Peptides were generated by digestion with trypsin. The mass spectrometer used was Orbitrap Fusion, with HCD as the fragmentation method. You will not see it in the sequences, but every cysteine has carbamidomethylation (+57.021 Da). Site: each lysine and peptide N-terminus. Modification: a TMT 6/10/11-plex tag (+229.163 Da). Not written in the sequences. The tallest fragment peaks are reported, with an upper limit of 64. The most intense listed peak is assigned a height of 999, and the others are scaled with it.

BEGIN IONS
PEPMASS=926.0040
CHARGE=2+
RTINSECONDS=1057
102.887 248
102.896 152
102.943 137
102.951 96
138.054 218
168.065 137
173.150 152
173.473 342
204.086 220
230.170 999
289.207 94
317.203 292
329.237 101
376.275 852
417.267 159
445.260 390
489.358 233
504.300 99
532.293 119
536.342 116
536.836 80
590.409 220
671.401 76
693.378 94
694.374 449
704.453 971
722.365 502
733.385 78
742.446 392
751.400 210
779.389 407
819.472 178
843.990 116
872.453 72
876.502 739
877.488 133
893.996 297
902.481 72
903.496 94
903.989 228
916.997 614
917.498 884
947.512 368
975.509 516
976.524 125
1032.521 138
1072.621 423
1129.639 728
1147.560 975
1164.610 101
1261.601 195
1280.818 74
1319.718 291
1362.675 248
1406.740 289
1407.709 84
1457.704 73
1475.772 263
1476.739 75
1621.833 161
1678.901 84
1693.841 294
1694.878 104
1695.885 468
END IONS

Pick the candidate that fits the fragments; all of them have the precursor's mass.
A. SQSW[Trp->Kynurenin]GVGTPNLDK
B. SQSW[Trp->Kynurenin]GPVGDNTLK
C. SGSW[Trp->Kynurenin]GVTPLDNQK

Answer: B
The b and y ion matches total 10 for A, 19 for B and 2 for C.

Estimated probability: 90%
Marked peaks: {"whole tag": 230.170, "a1": 289.207, "b1": 317.203, "y1": 376.275, "a2": 417.267, "b2": 445.260, "y2": 489.358, "a3": 504.300, "b3": 532.293, "y3": 590.409, "a4": 694.374, "y4": 704.453, "b4": 722.365, "b5": 779.389, "y5": 819.472, "y6": 876.502, "precursor-18(2+)": 916.997, "precursor-17(2+)": 917.498, "a7": 947.512, "b7": 975.509, "b8": 1032.521, "y8": 1072.621, "y9": 1129.639, "b9": 1147.560, "b10": 1261.601, "y10": 1319.718, "y11": 1406.740, "b12-18": 1457.704}